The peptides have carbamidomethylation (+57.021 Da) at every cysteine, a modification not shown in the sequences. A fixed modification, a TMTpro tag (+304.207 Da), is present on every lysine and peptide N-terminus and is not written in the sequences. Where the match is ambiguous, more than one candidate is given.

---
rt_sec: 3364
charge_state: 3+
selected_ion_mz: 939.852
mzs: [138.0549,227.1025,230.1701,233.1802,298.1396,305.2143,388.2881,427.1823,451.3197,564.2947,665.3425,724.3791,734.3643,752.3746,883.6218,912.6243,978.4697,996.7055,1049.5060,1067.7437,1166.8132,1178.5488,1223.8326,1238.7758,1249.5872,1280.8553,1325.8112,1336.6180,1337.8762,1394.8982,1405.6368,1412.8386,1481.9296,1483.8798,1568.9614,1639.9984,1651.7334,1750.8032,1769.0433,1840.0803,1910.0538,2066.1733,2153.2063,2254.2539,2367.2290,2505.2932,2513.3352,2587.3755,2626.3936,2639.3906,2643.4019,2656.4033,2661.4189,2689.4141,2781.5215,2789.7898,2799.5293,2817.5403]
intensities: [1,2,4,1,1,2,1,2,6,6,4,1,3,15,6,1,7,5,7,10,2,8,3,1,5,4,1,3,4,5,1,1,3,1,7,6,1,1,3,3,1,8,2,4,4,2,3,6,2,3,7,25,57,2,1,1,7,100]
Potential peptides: {"GSDTSPEAEASSGGGGVALKK": "99%"}
Mods: only the fixed ones
Monoisotopic mass: 2816.5338 Da
From protein: Large neutral amino acids transporter small subunit 2 (Slc7a8, Q9WVR6)
Position in protein: 19-39
Organism: Rattus norvegicus
Neutral mass: 2816.534 Da
Peak assignments: int PEA 298.1396, tag ion 305.2143, int PEAE 427.1823, y1 451.3197, b3 564.2947, b4 665.3425, a5 724.3791, b5-H2O 734.3643, b5 752.3746, y2 883.6218, b7 978.4697, y3 996.7055, b8 1049.5060, y4 1067.7437, y5 1166.8132, b9 1178.5488, y6 1223.8326, b10 1249.5872, y7 1280.8553, b11 1336.6180, y8 1337.8762, y9 1394.8982, b12-H2O 1405.6368, y10 1481.9296, y11 1568.9614, y12 1639.9984, b16 1651.7334, b17 1750.8032, y13 1769.0433, y14 1840.0803, y16 2066.1733, y17 2153.2063, y18 2254.2539, b20 2367.2290, precursor 2817.5403

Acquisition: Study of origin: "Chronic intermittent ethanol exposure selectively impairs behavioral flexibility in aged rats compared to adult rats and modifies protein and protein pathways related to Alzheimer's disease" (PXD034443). The biological source of the sample is Rattus norvegicus. Conditions of this sample: material: hippocampus; time: young adult (8 weeks old at start); tmt mix: ethanol gavage and water gavage rats; fraction: 1. Peptides were produced with trypsin as the protease. The data come from Q Exactive HF.